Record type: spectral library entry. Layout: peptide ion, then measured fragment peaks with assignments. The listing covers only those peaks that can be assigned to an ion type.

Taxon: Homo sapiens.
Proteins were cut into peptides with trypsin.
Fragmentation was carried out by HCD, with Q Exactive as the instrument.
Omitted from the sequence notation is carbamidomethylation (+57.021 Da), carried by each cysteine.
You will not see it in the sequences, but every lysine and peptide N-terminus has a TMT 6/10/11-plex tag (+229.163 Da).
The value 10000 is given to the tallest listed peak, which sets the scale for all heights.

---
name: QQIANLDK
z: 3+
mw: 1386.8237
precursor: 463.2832
mz: [230.1701, 358.2287, 376.2757, 443.2661, 458.2910, 486.2871, 491.3029, 599.3721, 604.3876, 670.4058, 718.4283, 772.4376, 784.4523]
i: [10000, 1911, 5500, 429, 588, 4517, 1853, 1271, 326, 535, 443, 384, 591]
ion: ["cleaved tag", "b1", "y1", "y6-NH3++", "a2", "b2", "y2", "b3", "y3", "b4", "y4", "y5-NH3", "b5"]
ID confidence: confident, 99%

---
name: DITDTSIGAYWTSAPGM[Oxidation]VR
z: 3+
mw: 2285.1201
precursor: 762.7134
mz: [136.0759, 155.0816, 159.0918, 175.1191, 201.1236, 230.1703, 274.1870, 288.1524, 345.1977, 430.2876, 458.2816, 511.2992, 559.3314, 575.2971, 582.3355, 646.3349, 669.3685, 674.3561, 733.3665, 757.3905, 770.4168, 775.4024, 834.4164, 844.4247, 862.4359, 947.5244, 956.4955, 975.5180, 1020.4916, 1032.5410, 1075.5862, 1103.5786, 1119.5588, 1238.6494, 1247.6212, 1266.6400]
i: [8335, 874, 8618, 3599, 1005, 7368, 1263, 742, 3074, 1366, 3018, 10000, 2360, 5693, 2996, 1858, 8120, 7236, 2854, 1254, 9512, 3281, 4009, 8975, 9326, 954, 5269, 1664, 1647, 5957, 1666, 6943, 2172, 761, 1021, 2471]
ion: ["imm Y", "internal PG", "imm W", "y1", "internal SI", "cleaved tag", "y2", "y5++", "b1", "a2", "b2", "y5-CH4SO", "b3", "y5", "y6-CH4SO", "y6", "y7-CH4SO", "b4", "y7", "b5-H2O", "y8-CH4SO", "b5", "y8", "b6-H2O", "b6", "a7", "y9-CH4SO", "b7", "y9", "b8", "a9", "b9", "y10-CH4SO", "a10", "y12-CH4SO", "b10"]
ID confidence: confident, 98%